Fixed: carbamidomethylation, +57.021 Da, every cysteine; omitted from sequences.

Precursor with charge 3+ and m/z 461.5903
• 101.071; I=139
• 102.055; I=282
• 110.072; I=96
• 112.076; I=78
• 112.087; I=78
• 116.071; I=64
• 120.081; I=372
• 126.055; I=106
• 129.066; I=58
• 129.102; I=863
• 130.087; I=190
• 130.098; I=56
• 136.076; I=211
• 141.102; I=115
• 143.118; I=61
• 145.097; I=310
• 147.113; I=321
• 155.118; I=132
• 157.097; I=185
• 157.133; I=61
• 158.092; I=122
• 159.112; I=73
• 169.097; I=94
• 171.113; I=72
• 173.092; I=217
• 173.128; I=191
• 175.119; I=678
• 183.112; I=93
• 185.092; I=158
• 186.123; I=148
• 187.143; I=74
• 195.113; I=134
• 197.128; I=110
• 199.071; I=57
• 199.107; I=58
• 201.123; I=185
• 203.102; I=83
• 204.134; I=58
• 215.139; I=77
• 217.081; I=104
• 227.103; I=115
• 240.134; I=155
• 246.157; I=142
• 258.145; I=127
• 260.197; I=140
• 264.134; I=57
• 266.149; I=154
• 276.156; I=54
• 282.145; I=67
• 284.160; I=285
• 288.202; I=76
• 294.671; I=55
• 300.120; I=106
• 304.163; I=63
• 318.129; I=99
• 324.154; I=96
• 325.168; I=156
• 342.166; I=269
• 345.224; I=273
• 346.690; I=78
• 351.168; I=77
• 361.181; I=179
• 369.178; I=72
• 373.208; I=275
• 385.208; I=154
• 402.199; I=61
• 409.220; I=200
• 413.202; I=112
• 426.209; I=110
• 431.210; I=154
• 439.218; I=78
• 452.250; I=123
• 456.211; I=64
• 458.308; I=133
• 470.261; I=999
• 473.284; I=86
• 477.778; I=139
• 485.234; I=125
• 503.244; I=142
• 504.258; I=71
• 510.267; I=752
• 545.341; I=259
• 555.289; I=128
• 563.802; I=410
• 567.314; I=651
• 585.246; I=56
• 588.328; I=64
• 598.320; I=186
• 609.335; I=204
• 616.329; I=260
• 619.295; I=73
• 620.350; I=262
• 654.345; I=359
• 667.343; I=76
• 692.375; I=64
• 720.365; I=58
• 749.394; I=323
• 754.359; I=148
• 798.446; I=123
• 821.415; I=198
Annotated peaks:
ion	m/z
y1	147.113
y2	276.156
y3	373.208
y4	470.261
y5	567.314
y5^2	284.160
y6	654.345
b2	186.123
b4	402.199
b5	503.244
b6	616.329
y1-H2O	129.102
y1-NH3	130.087
y2-H2O	258.145
y4-H2O	452.250
b2-NH3	169.097
b5-H2O	485.234
b6-H2O	598.320
internal SPP-H2O	264.134
internal SPP	282.145
internal SET-H2O	300.120
internal SET	318.129
internal PPE	324.154
internal SETI	431.210
imm E	102.055
Top hit: GKSETILSPPPEK
Confidence: 99%
Formula: C61H103N15O21
Theoretical neutral mass: 1381.7453 Da
Protein: Core histone macro-H2A.2 (MACROH2A2, Q9P0M6)
Protein's organism: Homo sapiens
Residues whose order the peaks leave open: G1-K2, S3-E4
Probably mixed in: TAEFQVAR/2 at m/z 461.24, with b2 173.092, y1 175.119, y2 246.157, y3 345.224, y4 473.284, y5 620.350, y6 749.394

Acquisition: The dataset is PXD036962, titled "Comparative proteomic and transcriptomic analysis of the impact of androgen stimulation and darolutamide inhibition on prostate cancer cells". Species: Homo sapiens. Sample details: strain: VCaP; material: prostate cancer cell line. Digestion was done with trypsin. For these measurements the instrument was Q Exactive Plus and fragmentation was done by HCD.